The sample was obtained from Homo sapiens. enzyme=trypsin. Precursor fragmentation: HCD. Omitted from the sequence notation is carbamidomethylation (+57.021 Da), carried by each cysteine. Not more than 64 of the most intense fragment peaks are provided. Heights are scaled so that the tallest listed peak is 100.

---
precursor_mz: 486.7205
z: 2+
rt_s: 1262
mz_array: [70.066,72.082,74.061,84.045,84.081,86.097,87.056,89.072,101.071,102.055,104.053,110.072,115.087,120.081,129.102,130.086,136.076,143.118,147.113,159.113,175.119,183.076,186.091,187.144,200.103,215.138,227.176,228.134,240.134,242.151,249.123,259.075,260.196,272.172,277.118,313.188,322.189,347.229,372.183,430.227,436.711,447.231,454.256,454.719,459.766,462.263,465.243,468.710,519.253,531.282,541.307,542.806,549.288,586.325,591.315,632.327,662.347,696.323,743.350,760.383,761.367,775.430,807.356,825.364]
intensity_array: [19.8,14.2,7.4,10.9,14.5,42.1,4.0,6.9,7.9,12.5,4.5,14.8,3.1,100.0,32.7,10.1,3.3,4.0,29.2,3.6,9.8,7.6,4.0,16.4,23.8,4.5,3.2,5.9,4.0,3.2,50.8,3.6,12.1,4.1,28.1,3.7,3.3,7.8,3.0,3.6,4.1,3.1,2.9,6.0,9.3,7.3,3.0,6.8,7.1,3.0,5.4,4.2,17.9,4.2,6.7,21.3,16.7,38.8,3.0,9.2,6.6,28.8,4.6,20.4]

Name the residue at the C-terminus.
Residue: lysine (K).

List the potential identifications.
1) FEM(ox)SDSLK (confidence 99%)

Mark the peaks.
84.045 = immonium E-H2O, 84.081 = immonium K-NH3, 86.097 = immonium L/I, 102.055 = immonium E, 104.053 = immonium M, 120.081 = immonium F, 129.102 = y1-H2O, 130.086 = y1-NH3, 147.113 = y1, 249.123 = a2, 260.196 = y2, 277.118 = b2, 347.229 = y3, 454.719 = parent-CH4SO++, 531.282 = y5-H2O, 549.288 = y5, 632.327 = y6-CH4SO, 696.323 = y6, 761.367 = y7-CH4SO, 807.356 = y7-H2O, 825.364 = y7

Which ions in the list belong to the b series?
b2.

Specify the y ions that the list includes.
y1, y2, y3, y5, y6 and y7.

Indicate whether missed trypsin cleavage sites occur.
No missed cleavages.